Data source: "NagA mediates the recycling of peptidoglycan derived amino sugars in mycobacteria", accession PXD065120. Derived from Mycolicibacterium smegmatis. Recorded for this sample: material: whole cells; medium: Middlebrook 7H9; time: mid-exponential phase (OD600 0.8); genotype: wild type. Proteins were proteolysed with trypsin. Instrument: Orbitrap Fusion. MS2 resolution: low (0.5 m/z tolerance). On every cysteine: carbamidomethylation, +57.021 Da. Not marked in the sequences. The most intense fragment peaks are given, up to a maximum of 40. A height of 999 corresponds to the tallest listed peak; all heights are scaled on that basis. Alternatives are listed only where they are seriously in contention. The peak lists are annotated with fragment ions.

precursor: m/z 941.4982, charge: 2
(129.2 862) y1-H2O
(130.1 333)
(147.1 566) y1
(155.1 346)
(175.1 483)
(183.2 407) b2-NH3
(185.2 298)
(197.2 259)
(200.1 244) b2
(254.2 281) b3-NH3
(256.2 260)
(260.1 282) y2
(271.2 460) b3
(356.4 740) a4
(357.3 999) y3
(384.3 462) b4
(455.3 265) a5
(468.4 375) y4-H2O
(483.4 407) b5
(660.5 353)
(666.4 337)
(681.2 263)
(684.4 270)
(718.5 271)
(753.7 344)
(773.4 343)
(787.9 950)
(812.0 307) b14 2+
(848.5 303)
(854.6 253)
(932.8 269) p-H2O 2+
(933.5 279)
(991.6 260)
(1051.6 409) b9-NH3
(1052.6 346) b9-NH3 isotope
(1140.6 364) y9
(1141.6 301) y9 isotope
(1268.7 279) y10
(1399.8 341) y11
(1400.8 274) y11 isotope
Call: KAAIVMQYYRGDEPLK, firm, 99%
Formula: C85H136N22O24S; Calculated mass: 1880.9819 Da; Precursor error: -0.0 ppm; Share of listed intensity explained: 60%; Bonds covered: 9 of 15; Protein: Ribonucleoside-diphosphate reductase subunit beta (nrdF2, I7FIW0); Species: Mycolicibacterium smegmatis; Neutral mass: 1880.982 Da; Order not fixed by the main ion series: K1-A2, Y8-E13